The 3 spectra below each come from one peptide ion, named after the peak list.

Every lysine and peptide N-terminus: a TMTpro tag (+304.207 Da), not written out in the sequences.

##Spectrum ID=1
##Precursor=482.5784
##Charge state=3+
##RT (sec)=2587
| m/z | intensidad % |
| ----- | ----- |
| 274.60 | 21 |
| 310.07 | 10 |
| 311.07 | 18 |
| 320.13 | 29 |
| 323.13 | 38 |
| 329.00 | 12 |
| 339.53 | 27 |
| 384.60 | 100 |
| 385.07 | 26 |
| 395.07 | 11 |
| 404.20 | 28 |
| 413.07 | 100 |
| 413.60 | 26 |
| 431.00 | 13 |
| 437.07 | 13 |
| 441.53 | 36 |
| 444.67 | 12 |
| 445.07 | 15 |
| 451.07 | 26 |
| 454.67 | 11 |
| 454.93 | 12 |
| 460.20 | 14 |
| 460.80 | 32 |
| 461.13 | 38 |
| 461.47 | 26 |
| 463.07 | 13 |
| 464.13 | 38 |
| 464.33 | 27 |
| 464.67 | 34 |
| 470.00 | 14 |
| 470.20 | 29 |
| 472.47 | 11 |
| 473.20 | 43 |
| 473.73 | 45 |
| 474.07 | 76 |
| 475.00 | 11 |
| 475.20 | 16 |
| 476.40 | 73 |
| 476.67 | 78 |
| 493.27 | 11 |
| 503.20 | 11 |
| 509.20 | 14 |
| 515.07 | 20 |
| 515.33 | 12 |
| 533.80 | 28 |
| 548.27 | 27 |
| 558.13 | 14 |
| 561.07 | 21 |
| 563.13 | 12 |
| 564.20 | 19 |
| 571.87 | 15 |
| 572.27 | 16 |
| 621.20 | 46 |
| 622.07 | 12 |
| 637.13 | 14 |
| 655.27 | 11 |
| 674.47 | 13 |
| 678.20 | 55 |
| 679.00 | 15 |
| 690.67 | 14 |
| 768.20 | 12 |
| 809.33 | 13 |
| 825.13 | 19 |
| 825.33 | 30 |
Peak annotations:
- 311.07: y5++
- 339.53: y6++
- 384.60: b5++
- 413.07: b6++
- 474.07: y4
- 475.00: y4 iso1
- 476.67: precursor-H2O+++
- 509.20: b2
- 515.33: b8++
- 571.87: b9++
- 621.20: y5
- 622.07: y5 iso1
- 637.13: b4
- 678.20: y6
- 768.20: b5
- 809.33: y7
- 825.33: b6
Best hit: M(+15.99)GAGMGFGLER
How sure: 85%
Lower-ranked matches: MGAGM(+15.99)GFGLER, probability 15%
The peaks do not settle the modification site.
Share of listed intensity explained: 38% | Cleavages seen: 7 of 10 | From protein: Heterogeneous nuclear ribonucleoprotein M (HNRNPM, P52272) | Position in protein: 486-496

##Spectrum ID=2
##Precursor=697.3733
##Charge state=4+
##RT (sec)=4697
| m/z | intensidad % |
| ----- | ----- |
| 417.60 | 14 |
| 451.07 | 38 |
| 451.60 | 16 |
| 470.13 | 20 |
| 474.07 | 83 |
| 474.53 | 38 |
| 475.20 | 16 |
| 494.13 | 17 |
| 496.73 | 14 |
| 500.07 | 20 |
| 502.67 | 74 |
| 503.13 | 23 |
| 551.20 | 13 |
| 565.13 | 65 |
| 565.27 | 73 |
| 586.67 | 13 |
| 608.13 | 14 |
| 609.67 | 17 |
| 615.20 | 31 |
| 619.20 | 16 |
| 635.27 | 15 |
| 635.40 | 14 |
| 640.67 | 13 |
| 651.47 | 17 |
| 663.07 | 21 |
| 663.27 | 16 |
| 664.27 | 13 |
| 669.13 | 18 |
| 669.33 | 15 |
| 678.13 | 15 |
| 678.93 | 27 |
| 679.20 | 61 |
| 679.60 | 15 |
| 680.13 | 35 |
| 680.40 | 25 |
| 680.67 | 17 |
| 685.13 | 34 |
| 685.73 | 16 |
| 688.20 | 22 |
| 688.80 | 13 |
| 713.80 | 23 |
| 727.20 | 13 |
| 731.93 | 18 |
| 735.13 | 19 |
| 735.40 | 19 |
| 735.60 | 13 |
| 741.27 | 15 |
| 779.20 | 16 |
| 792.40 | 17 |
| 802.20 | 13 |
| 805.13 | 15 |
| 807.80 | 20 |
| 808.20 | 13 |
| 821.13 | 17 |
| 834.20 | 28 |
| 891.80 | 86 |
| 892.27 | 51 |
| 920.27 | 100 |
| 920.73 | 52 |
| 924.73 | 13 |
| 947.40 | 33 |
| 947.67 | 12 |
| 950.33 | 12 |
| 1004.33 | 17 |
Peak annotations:
- 451.07: y1
- 565.27: y2
- 615.20: b11++
- 663.07: b4
- 678.13: y3
- 680.67: b12++
- 685.13: y10++
- 713.80: y11++
- 735.13: y4
- 779.20: y12++
- 807.80: y13++
- 834.20: b6
- 891.80: y15++
- 920.27: y16++
- 947.40: b7
- 1004.33: b8
Best hit: GIGMGNIGPAGMGMEGIGFGINK
How sure: 99%
Lower-ranked matches: none
Share of listed intensity explained: 34% | Cleavages seen: 12 of 22 | From protein: Heterogeneous nuclear ribonucleoprotein M (HNRNPM, P52272) | Position in protein: 323-345

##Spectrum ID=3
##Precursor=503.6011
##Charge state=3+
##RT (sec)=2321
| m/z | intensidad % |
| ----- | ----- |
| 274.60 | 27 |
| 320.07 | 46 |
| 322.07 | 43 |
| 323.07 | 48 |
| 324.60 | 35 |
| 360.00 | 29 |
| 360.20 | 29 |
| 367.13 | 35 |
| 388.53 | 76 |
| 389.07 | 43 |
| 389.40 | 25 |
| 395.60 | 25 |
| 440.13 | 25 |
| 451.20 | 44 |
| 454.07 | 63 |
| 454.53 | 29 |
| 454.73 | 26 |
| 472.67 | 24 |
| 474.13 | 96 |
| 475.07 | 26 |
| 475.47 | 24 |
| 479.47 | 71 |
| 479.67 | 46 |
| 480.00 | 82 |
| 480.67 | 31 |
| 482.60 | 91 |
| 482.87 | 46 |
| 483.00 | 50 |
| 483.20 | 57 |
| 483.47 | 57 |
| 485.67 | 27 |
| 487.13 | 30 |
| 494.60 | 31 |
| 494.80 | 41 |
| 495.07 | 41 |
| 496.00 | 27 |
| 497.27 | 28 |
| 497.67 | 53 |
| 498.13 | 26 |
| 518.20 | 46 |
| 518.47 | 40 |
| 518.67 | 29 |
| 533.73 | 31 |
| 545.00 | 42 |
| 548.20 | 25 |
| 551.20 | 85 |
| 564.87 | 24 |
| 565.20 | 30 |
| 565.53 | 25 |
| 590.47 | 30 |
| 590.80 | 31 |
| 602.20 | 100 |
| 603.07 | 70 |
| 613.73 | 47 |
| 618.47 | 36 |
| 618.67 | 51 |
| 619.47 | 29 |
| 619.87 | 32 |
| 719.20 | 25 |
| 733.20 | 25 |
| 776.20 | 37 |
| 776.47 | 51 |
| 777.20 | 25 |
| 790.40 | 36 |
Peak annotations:
- 367.13: y7++
- 395.60: y8++
- 454.07: b6++
- 474.13: y4
- 475.07: y4 iso1
- 479.67: y10++
- 482.60: b7++
- 497.67: precursor-H2O+++
- 518.20: b8++
- 551.20: b2
- 602.20: y6
- 719.20: b4
- 733.20: y7
Best hit: M(+15.99)VPAGMGAGLER
How sure: 99%
Lower-ranked matches: none
Share of listed intensity explained: 27% | Cleavages seen: 6 of 11 | From protein: Heterogeneous nuclear ribonucleoprotein M (HNRNPM, P52272) | Position in protein: 532-543

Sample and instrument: Species sampled: Homo sapiens. The study identifies regulators of human primed-to-naïve pluripotent stem cell reprogramming using a genome-wide CRISPR screen. The mass spectrometry part uses qPLEX-RIME to compare chromatin-bound interactors of the PRC1.3 subunit PCGF3 in primed cells, primed cells after 48 hours in 5i/L/A reprogramming medium, naïve cells and primed cells lacking PCGF3/5, multiplexed with TMT 16-plex. Conditions of this sample: material: pluripotent stem cell chromatin; extract: anti-PCGF3+5 chromatin immunoprecipitation (RIME). The protease used was trypsin. Recorded with CID fragmentation (instrument: Orbitrap Fusion Lumos). Fragment masses are of low resolution, good to about 0.5 m/z.